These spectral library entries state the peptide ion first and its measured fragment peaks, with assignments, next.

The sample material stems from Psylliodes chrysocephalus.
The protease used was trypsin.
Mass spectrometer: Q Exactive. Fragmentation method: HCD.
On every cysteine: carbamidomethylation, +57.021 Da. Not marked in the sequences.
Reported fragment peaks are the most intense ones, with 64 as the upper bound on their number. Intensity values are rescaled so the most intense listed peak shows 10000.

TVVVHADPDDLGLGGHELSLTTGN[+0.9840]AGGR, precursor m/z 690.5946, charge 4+
201.123: 2805 <b_2>
203.102: 551 <internal-TT>
289.162: 3103 <y_3>
300.192: 1870 <b_3>
317.151: 1230 <y_7++>
324.130: 834 <internal-HAD>
324.228: 542
349.664: 980
360.199: 7231 <y_4>
381.151: 641 <internal-GGHE>
411.262: 582
449.741: 572
475.226: 4753 <y_5>
494.234: 704
522.264: 709
525.250: 949 <b_10++>
532.247: 10000 <y_6>
536.319: 1251 <b_5>
581.267: 537
589.328: 932
589.819: 1511
607.359: 1077 <b_6>
610.299: 631 <b_12++>
633.295: 5552 <y_7>
671.398: 5742
679.334: 1355
681.588: 721
681.840: 1549
696.332: 735
698.321: 1143
705.349: 562 <y_15-H2O++>
709.345: 8008
714.342: 1005 <y_15++>
722.383: 2864 <b_7>
734.344: 3108 <y_8>
770.890: 627 <y_16++>
777.394: 556
781.392: 810
790.393: 763 <y_17-H2O++>
792.393: 595 <b_16++>
799.400: 2241 <y_17++>
820.411: 528
847.437: 806
848.413: 782
849.371: 1292
855.923: 582
856.477: 963
856.916: 2234 <b_17++>
893.443: 772
898.457: 806
913.458: 2261 <b_18++>
934.464: 1779 <b_9>
947.506: 583
947.968: 4526 <b_19-H2O++>
956.975: 3464 <b_19++>
1004.511: 1931 <b_20-H2O++>
1013.518: 649 <b_20++>
1019.492: 537 <y_21++>
1047.540: 598 <y_11>
1049.490: 4246 <b_10>
1055.034: 1766 <b_21-H2O++>
1162.578: 611 <b_11>
1177.625: 580
1219.596: 1823 <b_12>
Confidence: 99%

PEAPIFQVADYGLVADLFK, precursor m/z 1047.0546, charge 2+
147.113: 1243 <y_1>
169.098: 735 <internal-AP>
183.150: 2954 <internal-PI-CO>
199.108: 1898 <a_2>
211.144: 2600 <internal-PI>
227.103: 5820 <b_2>
233.165: 497 <internal-IF-CO>
261.160: 464 <internal-IF>
276.135: 1547 <internal-FQ>
280.130: 464 <b_3-H2O>
282.180: 1010 <internal-API>
286.141: 524 <internal-VAD>
294.181: 2395 <y_2>
298.140: 10000 <b_3>
358.213: 1593 <internal-PIF>
371.140: 841
375.202: 574 <internal-FQV>
395.192: 1466 <b_4>
407.266: 1875 <y_3>
429.250: 734 <internal-APIF>
441.145: 640
458.277: 473
480.283: 1711 <a_5>
486.271: 3247 <internal-PIFQ>
508.277: 2832 <b_5>
522.293: 1733 <y_4>
534.205: 467
557.310: 809
585.342: 2343 <internal-PIFQV>
593.330: 2905 <y_5>
619.308: 1014
627.352: 1093 <a_6>
628.368: 532
655.345: 2100 <b_6>
656.370: 1735
672.368: 512
692.400: 1809 <y_6>
771.411: 753
783.404: 2485 <b_7>
805.492: 485 <y_7>
854.481: 544 <a_8>
862.506: 2788 <y_8>
882.471: 1696 <b_8>
898.485: 3264 <y_16++>
934.003: 1528 <y_17++>
1025.570: 3125 <y_9>
1038.542: 509 <p-NH3++>
1068.539: 762 <b_10>
1104.593: 521
1140.591: 3081 <y_10>
1211.631: 7871 <y_11>
1231.616: 504
1288.626: 494 <b_12>
1310.700: 4954 <y_12>
1401.713: 649 <b_13>
1420.736: 590 <y_13-H2O>
1421.727: 1599 <y_13-NH3>
1438.756: 3000 <y_13>
1585.829: 4609 <y_14>
1686.848: 530 <b_16>
1698.891: 839
1699.928: 499
1795.972: 2761 <y_16>
1867.007: 535 <y_17>
Confidence: 99%

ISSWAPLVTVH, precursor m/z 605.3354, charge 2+
84.081: 495
86.097: 10000 <immonium L/I>
110.072: 768 <immonium H>
120.081: 2078
129.102: 972
130.065: 1628
130.086: 494
136.076: 2316
147.113: 974
156.077: 3899 <y_1>
159.092: 4026 <immonium W>
173.129: 2517 <a_2>
175.119: 698
183.113: 1499 <b_2-H2O>
183.149: 1265 <internal-PL-CO>
187.087: 523
187.108: 2368
199.180: 534
201.089: 574
201.123: 2766 <b_2>
211.144: 1619 <internal-PL>
215.103: 670
227.175: 1273
228.093: 594
233.164: 694
246.123: 1791 <internal-SW-CO>
246.155: 687
249.159: 1577
255.145: 1653 <y_2>
258.123: 804 <internal-WA>
262.118: 809
270.145: 2097 <b_3-H2O>
274.119: 2812 <internal-SW>
277.156: 532
279.134: 3762
310.212: 1823 <internal-PLV>
330.129: 488
333.203: 2104 <y_6++>
343.139: 1147
345.157: 1120 <internal-SWA>
356.192: 2886 <y_3>
361.147: 1355
375.202: 1506
393.160: 712
393.249: 2284
411.261: 1581 <internal-PLVT>
414.176: 966
432.187: 1809 <internal-SSWA>
446.238: 720
455.262: 1301 <y_4>
492.319: 2238
510.331: 1274 <internal-PLVTV>
527.263: 615 <b_5-H2O>
563.356: 748
568.343: 485 <y_5>
581.365: 493
665.399: 7520 <y_6>
736.434: 3245 <y_7>
895.468: 572
922.514: 709 <y_8>
933.437: 546
934.486: 727
1009.553: 896 <y_9>
1096.579: 890 <y_10>
Confidence: 99%